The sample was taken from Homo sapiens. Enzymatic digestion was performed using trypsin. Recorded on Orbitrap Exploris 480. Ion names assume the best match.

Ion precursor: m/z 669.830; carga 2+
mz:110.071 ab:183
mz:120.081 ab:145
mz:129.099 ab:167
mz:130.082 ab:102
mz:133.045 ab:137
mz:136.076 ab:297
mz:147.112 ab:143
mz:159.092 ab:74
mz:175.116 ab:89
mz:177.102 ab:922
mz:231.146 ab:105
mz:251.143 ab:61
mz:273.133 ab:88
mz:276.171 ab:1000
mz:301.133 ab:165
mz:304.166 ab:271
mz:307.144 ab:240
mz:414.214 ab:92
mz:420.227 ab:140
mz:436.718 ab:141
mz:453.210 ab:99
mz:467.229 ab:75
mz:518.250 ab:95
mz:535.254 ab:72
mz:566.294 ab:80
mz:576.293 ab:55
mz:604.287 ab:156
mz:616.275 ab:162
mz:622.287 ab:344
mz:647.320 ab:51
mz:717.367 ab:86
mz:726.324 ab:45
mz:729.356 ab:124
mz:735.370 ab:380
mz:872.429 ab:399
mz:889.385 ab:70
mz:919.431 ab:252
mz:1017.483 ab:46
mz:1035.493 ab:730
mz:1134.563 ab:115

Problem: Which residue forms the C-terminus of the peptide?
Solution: K (lysine).

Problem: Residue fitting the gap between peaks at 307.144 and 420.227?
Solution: The match is leucine or isoleucine (L/I): gap 113.083, residue mass 113.084.

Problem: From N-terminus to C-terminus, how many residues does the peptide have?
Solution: A total of 10 residues.

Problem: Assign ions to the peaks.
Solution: 147.112 [y1 +K], 307.144 [y2 +C[+57.0215]], 420.227 [y3 +L], 535.254 [y4 +D], 622.287 [y5 +S], 735.370 [y6 +L], 872.429 [y7 +H], 436.718 [y7 2+], 1035.493 [y8 +Y], 518.250 [y8 2+], 1134.563 [y9 +V], 304.166 [b2 +[+57.0215]-FV], 467.229 [b3 +Y], 604.287 [b4 +H], 717.367 [b5 +L], 919.431 [b7 +SD], 1017.483 [y8-H2O], 177.102 [a1], 276.171 [a2], 576.293 [a4], 414.214 [int YHL], 453.210 [int HLSD], 110.071 [imm H], 120.081 [imm F], 136.076 [imm Y]

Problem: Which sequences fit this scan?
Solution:
1) [+57.0215]-FVYHLSDLC[+57.0215]K - high, 90%

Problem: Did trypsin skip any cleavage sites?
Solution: Missed sites: 0.

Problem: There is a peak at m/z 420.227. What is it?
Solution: m/z 420.227 is identified as y3, representing the last 3 residues (LCK), charge 1+.

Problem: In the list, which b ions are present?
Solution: b2, b3, b4, b5 and b7.

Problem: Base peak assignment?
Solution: m/z 276.171 represents a2, namely the first 2 residues (FV), charge 1+, minus CO.